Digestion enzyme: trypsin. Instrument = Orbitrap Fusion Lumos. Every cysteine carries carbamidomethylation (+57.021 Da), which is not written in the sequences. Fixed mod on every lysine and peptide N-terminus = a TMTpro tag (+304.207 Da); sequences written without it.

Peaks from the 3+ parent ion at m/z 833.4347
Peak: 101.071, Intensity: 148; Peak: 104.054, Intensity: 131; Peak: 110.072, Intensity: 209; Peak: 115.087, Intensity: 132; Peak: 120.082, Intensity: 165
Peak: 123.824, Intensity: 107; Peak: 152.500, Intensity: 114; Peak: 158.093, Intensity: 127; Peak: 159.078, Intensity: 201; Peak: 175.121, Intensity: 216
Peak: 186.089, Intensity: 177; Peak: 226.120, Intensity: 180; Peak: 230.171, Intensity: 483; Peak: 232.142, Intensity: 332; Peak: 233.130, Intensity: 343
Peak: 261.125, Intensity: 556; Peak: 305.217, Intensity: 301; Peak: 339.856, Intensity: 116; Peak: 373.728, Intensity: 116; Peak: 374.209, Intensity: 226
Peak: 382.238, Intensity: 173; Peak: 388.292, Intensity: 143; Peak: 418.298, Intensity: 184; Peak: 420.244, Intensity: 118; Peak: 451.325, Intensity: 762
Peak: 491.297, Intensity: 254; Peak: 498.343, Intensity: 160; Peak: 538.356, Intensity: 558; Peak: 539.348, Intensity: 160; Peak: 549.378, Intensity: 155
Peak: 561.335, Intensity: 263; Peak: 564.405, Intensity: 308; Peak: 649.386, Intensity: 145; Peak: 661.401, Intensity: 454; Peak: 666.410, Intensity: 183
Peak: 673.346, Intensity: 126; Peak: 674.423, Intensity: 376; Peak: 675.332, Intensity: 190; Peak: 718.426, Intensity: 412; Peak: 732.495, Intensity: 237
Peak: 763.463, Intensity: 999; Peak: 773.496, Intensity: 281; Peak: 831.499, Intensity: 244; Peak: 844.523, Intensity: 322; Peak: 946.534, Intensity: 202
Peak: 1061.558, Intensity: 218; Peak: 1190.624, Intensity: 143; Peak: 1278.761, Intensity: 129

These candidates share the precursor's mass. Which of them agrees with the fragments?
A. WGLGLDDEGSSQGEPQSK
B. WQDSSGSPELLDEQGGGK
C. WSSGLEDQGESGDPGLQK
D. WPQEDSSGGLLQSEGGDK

WGLGLDDEGSSQGEPQSK, listed as A. Tally of matched b and y ions: 12 for A, 2 for B, 2 for C and 2 for D.

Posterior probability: 0.90
Labelled peaks:
- 101.071: imm Q
- 305.217: cleaved tag
- 373.728: y(4)-NH3^2+
- 382.238: y(4)^2+
- 451.325: y(1)
- 491.297: b(1)
- 538.356: y(2)
- 649.386: y(3)-NH3
- 661.401: b(3)
- 666.410: y(3)
- 718.426: b(4)
- 763.463: y(4)
- 831.499: b(5)
- 946.534: b(6)
- 1061.558: b(7)
- 1190.624: b(8)